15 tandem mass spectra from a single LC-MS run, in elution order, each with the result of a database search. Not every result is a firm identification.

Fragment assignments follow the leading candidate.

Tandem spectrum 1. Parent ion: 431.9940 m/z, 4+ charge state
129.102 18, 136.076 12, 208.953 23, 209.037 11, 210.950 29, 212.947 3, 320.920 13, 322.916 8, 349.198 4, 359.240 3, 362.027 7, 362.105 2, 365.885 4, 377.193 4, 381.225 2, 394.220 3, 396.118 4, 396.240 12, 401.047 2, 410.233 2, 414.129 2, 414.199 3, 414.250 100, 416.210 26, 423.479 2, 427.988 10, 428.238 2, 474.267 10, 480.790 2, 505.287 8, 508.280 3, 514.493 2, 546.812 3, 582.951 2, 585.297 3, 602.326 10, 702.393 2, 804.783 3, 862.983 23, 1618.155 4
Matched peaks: 359.240 -> y3+ +RLA; 474.267 -> y4+ +D; 602.326 -> y5+ +Q; 546.812 -> y9++; 377.193 -> b3+ +RGY; 505.287 -> b4+ +K; 381.225 -> b6++ +QK; 480.790 -> b8++ +KA; 508.280 -> b12+++; 585.297 -> y5-NH3+; 349.198 -> a3+; 862.983 -> precursor++; 136.076 -> imm. Y
First choice: RGYKQKKAYQDRLA (0.99)
Error: -0.7 ppm | Intensity explained: 22% | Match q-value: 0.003 | Protein's organism: Homo sapiens | Measured neutral mass: 1723.947 Da

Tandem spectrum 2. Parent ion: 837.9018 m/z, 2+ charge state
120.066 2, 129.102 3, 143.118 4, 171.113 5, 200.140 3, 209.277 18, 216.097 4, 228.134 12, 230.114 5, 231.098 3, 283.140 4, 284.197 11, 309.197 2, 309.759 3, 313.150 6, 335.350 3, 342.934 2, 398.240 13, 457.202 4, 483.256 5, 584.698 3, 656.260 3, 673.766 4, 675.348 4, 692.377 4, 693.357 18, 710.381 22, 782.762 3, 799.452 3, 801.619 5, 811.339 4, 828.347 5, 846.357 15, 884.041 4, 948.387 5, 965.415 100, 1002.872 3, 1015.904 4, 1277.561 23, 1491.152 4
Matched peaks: 120.066 -> y1+ +T; 811.339 -> y8+; 965.415 -> y10+ +PG; 1277.561 -> y13+ +PSQ; 171.113 -> b2+ +GI; 284.197 -> b3+ +L; 398.240 -> b4+ +N; 710.381 -> b7+ +PSQ; 230.114 -> y2-H2O+; 231.098 -> y2-NH3+; 948.387 -> y10-NH3+; 692.377 -> b7-H2O+; 693.357 -> b7-NH3+; 143.118 -> a2+; 200.140 -> int. LN-CO; 216.097 -> int. SQ; 228.134 -> int. LN; 283.140 -> int. QPG; 313.150 -> int. PSQ; 457.202 -> int. PGQSS
First choice: GILNPSQPGQSSSSSQT (0.90)
Error: +2.0 ppm | Intensity explained: 72% | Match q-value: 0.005 | Protein's organism: Homo sapiens | Measured neutral mass: 1673.789 Da

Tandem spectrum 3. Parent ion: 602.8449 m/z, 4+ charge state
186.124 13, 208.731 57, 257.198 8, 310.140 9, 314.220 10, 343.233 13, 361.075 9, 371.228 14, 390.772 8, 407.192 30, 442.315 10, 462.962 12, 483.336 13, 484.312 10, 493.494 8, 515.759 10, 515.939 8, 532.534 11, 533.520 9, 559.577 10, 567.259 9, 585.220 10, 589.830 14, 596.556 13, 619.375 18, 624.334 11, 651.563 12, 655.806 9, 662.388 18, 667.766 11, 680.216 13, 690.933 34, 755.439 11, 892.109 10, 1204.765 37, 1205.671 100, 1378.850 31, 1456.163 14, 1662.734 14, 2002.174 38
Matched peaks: 310.140 -> y2+ +YQ; 407.192 -> y3+ +P; 515.759 -> y8++; 186.124 -> b2+ +GK; 314.220 -> b3+ +K; 442.315 -> b4+ +K; 483.336 -> b9++; 1378.850 -> b13+; 2002.174 -> b18+; 624.334 -> int. PLNALD
First choice: GKKKGKKPLNALDVMKHQPYQ (0.90)
Error: -0.7 ppm | Intensity explained: 25% | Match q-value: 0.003 | Protein's organism: Homo sapiens | Measured neutral mass: 2407.350 Da

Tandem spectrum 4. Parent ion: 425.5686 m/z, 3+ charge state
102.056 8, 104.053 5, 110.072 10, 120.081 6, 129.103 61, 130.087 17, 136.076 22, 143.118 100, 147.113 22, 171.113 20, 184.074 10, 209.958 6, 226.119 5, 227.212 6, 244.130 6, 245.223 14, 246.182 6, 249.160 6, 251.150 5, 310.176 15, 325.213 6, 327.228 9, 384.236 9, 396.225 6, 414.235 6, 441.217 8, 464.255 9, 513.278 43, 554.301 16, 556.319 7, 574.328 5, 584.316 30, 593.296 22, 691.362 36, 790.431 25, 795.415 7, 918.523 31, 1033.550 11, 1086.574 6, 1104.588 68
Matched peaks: 147.113 -> y1+ +K; 310.176 -> y2+ +Y; 441.217 -> y3+ +M; 554.301 -> y4+ +L; 691.362 -> y5+ +H; 790.431 -> y6+ +V; 918.523 -> y7+ +K; 1033.550 -> y8+ +D; 1104.588 -> y9+ +A; 171.113 -> b2+ +AV; 129.103 -> y1-H2O+; 130.087 -> y1-NH3+; 1086.574 -> y9-H2O+; 143.118 -> a2+; 244.130 -> int. DK; 251.150 -> int. HL; 414.235 -> int. VADK; 104.053 -> imm. M; 110.072 -> imm. H; 136.076 -> imm. Y
First choice: AVADKVHLMYK (0.99)
Error: -1.0 ppm | Intensity explained: 69% | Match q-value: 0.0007 | Protein's organism: Homo sapiens | Measured neutral mass: 1273.684 Da
Likely also present: RVQEAVESMVK [z=3] - 246.182 -> y2+; 384.236 -> b3+; 464.255 -> y4+; 513.278 -> b4+; 584.316 -> b5+; 593.296 -> y5+

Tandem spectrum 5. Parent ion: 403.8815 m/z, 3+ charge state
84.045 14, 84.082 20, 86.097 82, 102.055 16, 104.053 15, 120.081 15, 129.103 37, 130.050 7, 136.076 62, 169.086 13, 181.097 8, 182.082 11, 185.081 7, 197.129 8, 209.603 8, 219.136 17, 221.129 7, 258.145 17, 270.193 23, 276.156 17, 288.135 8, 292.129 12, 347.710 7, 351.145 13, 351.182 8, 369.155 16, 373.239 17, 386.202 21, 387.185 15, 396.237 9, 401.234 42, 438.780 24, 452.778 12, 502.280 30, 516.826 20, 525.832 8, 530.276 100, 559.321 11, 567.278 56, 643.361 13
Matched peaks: 276.156 -> y2+ +EK; 567.278 -> y4+ +YQ; 270.193 -> b2+ +RL; 401.234 -> b3+ +M; 530.276 -> b4+ +E; 643.361 -> b5+ +I; 129.103 -> y1-H2O+; 258.145 -> y2-H2O+; 386.202 -> y3-H2O+; 387.185 -> y3-NH3+; 373.239 -> a3+; 502.280 -> a4+; 292.129 -> int. YQ; 84.045 -> imm. E-H2O; 84.082 -> imm. K-NH3; 86.097 -> imm. L/I; 102.055 -> imm. E; 104.053 -> imm. M; 136.076 -> imm. Y
First choice: RLMEIYQEK (0.99)
Error: +0.3 ppm | Intensity explained: 72% | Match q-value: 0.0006 | Protein's organism: Homo sapiens | Measured neutral mass: 1208.623 Da

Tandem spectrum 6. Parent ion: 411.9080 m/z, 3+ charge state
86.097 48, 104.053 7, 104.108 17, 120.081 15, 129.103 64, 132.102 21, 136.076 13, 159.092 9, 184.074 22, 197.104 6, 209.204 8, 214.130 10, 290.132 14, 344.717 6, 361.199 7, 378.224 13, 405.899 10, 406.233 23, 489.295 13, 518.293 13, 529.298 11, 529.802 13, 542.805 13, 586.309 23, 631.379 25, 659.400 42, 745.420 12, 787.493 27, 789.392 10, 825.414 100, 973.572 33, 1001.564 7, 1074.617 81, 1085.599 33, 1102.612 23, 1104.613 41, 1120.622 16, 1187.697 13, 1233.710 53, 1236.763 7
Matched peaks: 132.102 -> y1+ +L; 518.293 -> y4+ +RET; 631.379 -> y5+ +L; 745.420 -> y6+ +N; 214.130 -> b2+ +GR; 361.199 -> b3+ +F; 489.295 -> b4+ +K; 1001.564 -> b8+; 1102.612 -> b9+ +T; 197.104 -> b2-NH3+; 586.309 -> b5-NH3+; 542.805 -> b9-H2O++; 973.572 -> a8+; 1074.617 -> a9+; 405.899 -> precursor-H2O+++; 406.233 -> precursor-NH3+++; 1233.710 -> precursor+; 86.097 -> imm. L/I; 120.081 -> imm. F
First choice: GRFKNLRETL (0.99)
Error: +2.6 ppm | Intensity explained: 47% | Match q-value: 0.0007 | Protein's organism: Homo sapiens | Measured neutral mass: 1232.702 Da

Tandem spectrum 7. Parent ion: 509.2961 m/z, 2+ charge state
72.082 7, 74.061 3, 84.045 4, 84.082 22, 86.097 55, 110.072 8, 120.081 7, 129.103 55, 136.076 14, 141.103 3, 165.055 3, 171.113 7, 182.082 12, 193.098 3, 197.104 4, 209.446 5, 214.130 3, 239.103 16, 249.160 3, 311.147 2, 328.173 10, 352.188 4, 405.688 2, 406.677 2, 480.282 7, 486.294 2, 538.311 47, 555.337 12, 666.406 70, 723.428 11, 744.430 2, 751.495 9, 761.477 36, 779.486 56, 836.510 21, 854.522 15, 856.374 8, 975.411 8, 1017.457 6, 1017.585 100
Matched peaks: 182.082 -> y1+ +Y; 239.103 -> y2+ +G; 352.188 -> y3+ +I; 480.282 -> y4+ +K; 214.130 -> b2+ +GR; 328.173 -> b3+ +N; 538.311 -> b5+ +PI; 666.406 -> b6+ +K; 779.486 -> b7+ +I; 836.510 -> b8+ +G; 197.104 -> b2-NH3+; 311.147 -> b3-NH3+; 761.477 -> b7-H2O+; 751.495 -> a7+; 1017.585 -> precursor+; 171.113 -> int. IG; 84.082 -> imm. K-NH3; 86.097 -> imm. L/I; 136.076 -> imm. Y
First choice: GRNPIKIGY (0.99)
Error: +0.9 ppm | Intensity explained: 75% | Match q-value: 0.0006 | Protein's organism: Homo sapiens | Measured neutral mass: 1016.578 Da

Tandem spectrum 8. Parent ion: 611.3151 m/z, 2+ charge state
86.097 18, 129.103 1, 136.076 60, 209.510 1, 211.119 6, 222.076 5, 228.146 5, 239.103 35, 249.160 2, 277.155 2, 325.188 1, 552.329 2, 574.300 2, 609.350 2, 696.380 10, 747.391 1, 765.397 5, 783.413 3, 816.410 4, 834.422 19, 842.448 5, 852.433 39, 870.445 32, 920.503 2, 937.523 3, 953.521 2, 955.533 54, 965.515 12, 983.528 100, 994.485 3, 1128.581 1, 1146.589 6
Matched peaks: 239.103 -> y2+ +YG; 994.485 -> y11+; 228.146 -> b2+ +AR; 552.329 -> b6+; 609.350 -> b7+ +G; 696.380 -> b8+ +S; 783.413 -> b9+ +S; 870.445 -> b10+ +S; 983.528 -> b11+ +L; 1146.589 -> b12+ +Y; 211.119 -> b2-NH3+; 765.397 -> b9-H2O+; 852.433 -> b10-H2O+; 965.515 -> b11-H2O+; 1128.581 -> b12-H2O+; 842.448 -> a10+; 955.533 -> a11+; 249.160 -> int. LY-CO; 277.155 -> int. LY; 325.188 -> int. PGGL; 86.097 -> imm. L/I; 136.076 -> imm. Y
First choice: ARPGGLGSSSLYG (0.99)
Error: +0.6 ppm | Intensity explained: 91% | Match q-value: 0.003 | Protein's organism: Homo sapiens | Measured neutral mass: 1220.616 Da

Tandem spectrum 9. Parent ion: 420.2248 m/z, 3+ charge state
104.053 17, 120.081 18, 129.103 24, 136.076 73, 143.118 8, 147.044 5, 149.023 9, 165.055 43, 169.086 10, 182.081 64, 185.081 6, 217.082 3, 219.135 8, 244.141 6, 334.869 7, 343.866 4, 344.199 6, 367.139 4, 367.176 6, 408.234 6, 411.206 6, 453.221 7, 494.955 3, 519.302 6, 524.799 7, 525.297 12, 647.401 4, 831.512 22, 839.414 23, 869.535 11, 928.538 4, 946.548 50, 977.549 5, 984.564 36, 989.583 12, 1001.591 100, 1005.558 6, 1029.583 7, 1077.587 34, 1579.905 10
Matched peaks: 182.081 -> y1+ +Y; 244.141 -> b2+ +SR; 519.302 -> b4+ +FK; 647.401 -> b5+ +K; 946.548 -> b8+ +LAD; 1077.587 -> b9+ +M; 928.538 -> b8-H2O+; 104.053 -> imm. M; 120.081 -> imm. F; 136.076 -> imm. Y
First choice: SRFKKLADMY (0.99)
Error: -1.1 ppm | Intensity explained: 40% | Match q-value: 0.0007 | Protein's organism: Homo sapiens | Measured neutral mass: 1257.653 Da

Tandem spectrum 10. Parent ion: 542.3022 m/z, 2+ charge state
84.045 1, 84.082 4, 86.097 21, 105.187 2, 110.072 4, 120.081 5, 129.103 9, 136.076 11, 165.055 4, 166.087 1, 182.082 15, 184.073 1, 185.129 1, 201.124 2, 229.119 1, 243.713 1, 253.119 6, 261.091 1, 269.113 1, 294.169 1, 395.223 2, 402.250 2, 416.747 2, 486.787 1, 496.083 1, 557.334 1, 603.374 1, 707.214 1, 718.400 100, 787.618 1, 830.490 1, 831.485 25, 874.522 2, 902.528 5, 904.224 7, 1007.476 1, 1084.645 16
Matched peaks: 182.082 -> y1+ +Y; 253.119 -> y2+ +A; 294.169 -> b2+ +HR; 603.374 -> b5+ +LPV; 718.400 -> b6+ +D; 831.485 -> b7+ +I; 902.528 -> b8+ +A; 185.129 -> int. IA; 201.124 -> int. DI-CO; 229.119 -> int. DI; 86.097 -> imm. L/I; 110.072 -> imm. H; 136.076 -> imm. Y
First choice: HRLPVDIAY (0.98)
Error: +2.4 ppm | Intensity explained: 73% | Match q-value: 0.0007 | Protein's organism: Homo sapiens | Measured neutral mass: 1082.590 Da

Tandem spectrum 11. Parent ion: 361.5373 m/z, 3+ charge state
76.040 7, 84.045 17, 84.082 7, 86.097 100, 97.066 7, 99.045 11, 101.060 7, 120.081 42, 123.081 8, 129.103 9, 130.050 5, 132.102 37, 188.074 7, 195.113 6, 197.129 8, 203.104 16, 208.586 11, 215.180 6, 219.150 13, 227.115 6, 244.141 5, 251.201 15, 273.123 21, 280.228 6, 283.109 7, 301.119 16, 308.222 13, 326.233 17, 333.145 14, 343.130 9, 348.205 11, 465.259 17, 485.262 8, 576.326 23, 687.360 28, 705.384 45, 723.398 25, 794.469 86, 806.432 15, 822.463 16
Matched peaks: 132.102 -> y1+ +I; 244.141 -> b2+ +SR; 576.326 -> b5+ +FGK; 723.398 -> b6+ +F; 822.463 -> b7+ +V; 227.115 -> b2-NH3+; 705.384 -> b6-H2O+; 794.469 -> a7+; 84.045 -> imm. E-H2O; 84.082 -> imm. K-NH3; 86.097 -> imm. L/I; 120.081 -> imm. F
First choice: SRFGKFVEI (0.95)
Error: -1.8 ppm | Intensity explained: 56% | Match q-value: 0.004 | Measured neutral mass: 1081.590 Da

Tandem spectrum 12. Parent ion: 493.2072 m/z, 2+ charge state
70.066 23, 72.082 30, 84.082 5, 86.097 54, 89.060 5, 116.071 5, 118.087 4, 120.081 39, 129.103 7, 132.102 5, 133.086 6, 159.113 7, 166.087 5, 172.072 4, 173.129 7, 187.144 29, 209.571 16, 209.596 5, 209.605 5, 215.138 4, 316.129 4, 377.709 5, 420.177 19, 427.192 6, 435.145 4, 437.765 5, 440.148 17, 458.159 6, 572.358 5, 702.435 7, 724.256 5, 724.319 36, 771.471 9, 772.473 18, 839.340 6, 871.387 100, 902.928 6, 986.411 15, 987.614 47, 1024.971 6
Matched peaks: none
First choice: not identified
Measured neutral mass: 984.400 Da

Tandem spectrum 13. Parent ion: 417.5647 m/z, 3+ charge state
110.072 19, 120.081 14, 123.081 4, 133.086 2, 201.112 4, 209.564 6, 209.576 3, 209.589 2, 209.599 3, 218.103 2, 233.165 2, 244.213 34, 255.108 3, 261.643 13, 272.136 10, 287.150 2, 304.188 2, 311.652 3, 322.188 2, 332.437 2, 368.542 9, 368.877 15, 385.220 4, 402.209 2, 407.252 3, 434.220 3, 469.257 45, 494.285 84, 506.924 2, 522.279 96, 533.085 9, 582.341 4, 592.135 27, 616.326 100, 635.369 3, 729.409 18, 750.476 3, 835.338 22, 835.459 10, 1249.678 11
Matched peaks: 322.188 -> y2+ +RF; 469.257 -> y3+ +F; 616.326 -> y4+ +F; 729.409 -> y5+ +I; 272.136 -> b2+ +DR; 385.220 -> b3+ +I; 522.279 -> b4+ +H; 261.643 -> b4++; 635.369 -> b5+ +I; 255.108 -> b2-NH3+; 494.285 -> a4+; 407.252 -> int. RIH; 110.072 -> imm. H; 120.081 -> imm. F
First choice: DRIHIFFRF (0.99)
Error: +0.2 ppm | Intensity explained: 69% | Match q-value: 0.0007 | Protein's organism: Homo sapiens | Measured neutral mass: 1249.672 Da

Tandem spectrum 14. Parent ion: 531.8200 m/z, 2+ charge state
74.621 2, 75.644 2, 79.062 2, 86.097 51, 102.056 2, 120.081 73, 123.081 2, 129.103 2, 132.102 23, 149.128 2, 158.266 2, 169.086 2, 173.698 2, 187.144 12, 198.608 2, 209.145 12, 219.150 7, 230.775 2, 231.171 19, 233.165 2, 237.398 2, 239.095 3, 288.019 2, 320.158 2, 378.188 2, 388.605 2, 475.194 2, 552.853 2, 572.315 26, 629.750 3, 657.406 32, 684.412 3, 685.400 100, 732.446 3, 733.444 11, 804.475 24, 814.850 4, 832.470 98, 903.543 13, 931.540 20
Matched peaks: 132.102 -> y1+ +I; 231.171 -> y2+ +V; 572.315 -> b5+; 685.400 -> b6+ +I; 832.470 -> b7+ +F; 931.540 -> b8+ +V; 657.406 -> a6+; 804.475 -> a7+; 903.543 -> a8+; 86.097 -> imm. L/I; 120.081 -> imm. F
First choice: TRLSNIFVI (0.40) / TRISNIFVI (0.40)
Leucine and isoleucine cannot be told apart here.
Measured neutral mass: 1061.625 Da

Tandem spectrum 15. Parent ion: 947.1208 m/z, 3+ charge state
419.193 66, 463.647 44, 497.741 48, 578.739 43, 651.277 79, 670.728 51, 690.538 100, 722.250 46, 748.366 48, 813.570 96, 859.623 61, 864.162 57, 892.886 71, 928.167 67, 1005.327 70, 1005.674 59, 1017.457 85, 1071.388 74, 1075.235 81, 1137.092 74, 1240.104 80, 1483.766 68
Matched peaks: none
First choice: unknown
Measured neutral mass: 2838.341 Da

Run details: Sample: Homo sapiens. Sample details: material: ovarian tumor tissue; clinical group: high-grade serous ovarian carcinoma; extract: MHC class I immunoprecipitated peptides (W6/32). Undigested sample; no protease applied. Instrument for these spectra: Q Exactive HF.